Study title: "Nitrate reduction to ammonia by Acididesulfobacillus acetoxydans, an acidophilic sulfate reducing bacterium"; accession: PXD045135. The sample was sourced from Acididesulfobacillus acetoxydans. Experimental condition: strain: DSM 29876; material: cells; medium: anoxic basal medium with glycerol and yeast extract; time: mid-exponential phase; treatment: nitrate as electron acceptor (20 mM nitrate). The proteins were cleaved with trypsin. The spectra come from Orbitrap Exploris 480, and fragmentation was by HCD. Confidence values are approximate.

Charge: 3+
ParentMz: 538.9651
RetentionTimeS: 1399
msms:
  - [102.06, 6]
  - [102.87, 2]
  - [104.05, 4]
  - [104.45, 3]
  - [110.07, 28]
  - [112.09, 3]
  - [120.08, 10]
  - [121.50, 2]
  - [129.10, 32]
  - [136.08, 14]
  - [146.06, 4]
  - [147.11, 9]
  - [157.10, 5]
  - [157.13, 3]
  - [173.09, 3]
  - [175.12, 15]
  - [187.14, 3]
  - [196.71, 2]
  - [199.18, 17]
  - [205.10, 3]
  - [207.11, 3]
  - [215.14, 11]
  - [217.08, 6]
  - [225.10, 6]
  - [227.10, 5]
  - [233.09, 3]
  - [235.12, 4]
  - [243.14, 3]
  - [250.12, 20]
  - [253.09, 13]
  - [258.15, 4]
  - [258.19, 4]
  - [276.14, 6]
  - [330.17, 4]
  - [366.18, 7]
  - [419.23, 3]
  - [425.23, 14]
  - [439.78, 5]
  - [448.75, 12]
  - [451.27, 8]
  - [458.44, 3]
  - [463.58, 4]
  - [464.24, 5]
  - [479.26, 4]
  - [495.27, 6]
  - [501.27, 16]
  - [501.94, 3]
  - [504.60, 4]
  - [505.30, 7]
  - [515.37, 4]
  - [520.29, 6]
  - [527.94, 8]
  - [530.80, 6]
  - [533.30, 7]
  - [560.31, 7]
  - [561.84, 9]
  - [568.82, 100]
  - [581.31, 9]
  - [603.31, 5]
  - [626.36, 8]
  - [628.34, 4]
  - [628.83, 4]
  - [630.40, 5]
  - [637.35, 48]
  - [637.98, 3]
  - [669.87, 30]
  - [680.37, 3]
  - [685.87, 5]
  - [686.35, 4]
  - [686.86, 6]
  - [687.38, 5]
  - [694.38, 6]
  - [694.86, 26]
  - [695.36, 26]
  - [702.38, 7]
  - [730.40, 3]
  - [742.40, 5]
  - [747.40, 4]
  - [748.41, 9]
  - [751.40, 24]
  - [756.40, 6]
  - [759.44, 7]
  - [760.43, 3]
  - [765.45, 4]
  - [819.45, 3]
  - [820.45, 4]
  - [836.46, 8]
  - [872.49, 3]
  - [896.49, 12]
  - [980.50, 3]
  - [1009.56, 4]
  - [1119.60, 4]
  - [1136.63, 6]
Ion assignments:
ion	m/z
y1 +R	175.12
y8²⁺	520.29
y9 +P	1136.63
y9²⁺	568.82
y10²⁺ +H	637.35
y10³⁺	425.23
y11²⁺ +D	694.86
y11³⁺	463.58
y12²⁺ +L	751.40
y12³⁺	501.27
b4	479.26
y9-NH3	1119.60
y9-NH3²⁺	560.31
y10-H2O²⁺	628.34
y10-NH3²⁺	628.83
y11-NH3²⁺	686.35
y12-H2O²⁺	742.40
a2	199.18
a4	451.27
parent-NH3³⁺	533.30
int(GV-CO)	129.10
int(GV)	157.10
int(FG)	205.10
int(DH-CO)	225.10
int(PE)	227.10
int(HP)	235.12
int(DH)	253.09
int(LDH)	366.18
imm. E	102.06
imm. H	110.07
imm. R-NH3	112.09
imm. F	120.08
imm. Y	136.08
y11-NH3²⁺ M+1	686.86
y11²⁺ M+1	695.36
Proposed peptide: ILDHPEFGVLYRR
Match probability: 0.99
Modifications: none | Chemical formula: C75H115N21O19 | Calculated monoisotopic mass: 1613.8678 Da | Precursor error: +3.5 ppm | Matched intensity: 60% | Neutral mass: 1613.873 Da | Order taken from the database: E6-R12